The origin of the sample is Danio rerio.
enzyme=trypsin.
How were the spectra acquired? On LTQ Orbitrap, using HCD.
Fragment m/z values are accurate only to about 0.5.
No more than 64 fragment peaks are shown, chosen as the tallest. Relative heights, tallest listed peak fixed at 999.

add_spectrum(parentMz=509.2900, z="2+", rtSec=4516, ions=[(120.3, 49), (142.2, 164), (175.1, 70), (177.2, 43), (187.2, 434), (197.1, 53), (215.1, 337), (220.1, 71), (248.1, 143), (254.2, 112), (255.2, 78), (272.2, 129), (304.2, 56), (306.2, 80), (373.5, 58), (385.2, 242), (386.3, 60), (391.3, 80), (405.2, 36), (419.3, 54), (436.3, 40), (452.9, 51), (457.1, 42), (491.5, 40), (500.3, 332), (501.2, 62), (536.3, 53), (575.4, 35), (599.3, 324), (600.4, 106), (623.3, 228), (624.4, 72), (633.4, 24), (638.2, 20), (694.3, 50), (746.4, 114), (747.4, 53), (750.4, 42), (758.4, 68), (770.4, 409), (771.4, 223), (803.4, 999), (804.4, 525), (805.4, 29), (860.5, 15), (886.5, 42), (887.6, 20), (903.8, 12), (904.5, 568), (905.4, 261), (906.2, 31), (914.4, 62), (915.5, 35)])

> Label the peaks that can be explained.
175.1 (y1+) | 187.2 (a2+) | 197.1 (b2-H2O+) | 215.1 (b2+) | 254.2 (y2-H2O+ or b3-H2O+) | 272.2 (y2+ or b3+) | 385.2 (y3+) | 386.3 (y3+ isotope) | 391.3 (a4+) | 419.3 (b4+) | 452.9 (y8++) | 599.3 (y5+) | 600.4 (y5+ isotope) | 633.4 (b6+) | 746.4 (b7+ or y6+) | 803.4 (y7+) | 804.4 (y7+ isotope) | 886.5 (y8-H2O+) | 887.6 (y8-H2O+ isotope) | 904.5 (y8+) | 905.4 (y8+ isotope)

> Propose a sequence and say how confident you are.
ITGFVDIPR
ID confidence: near certain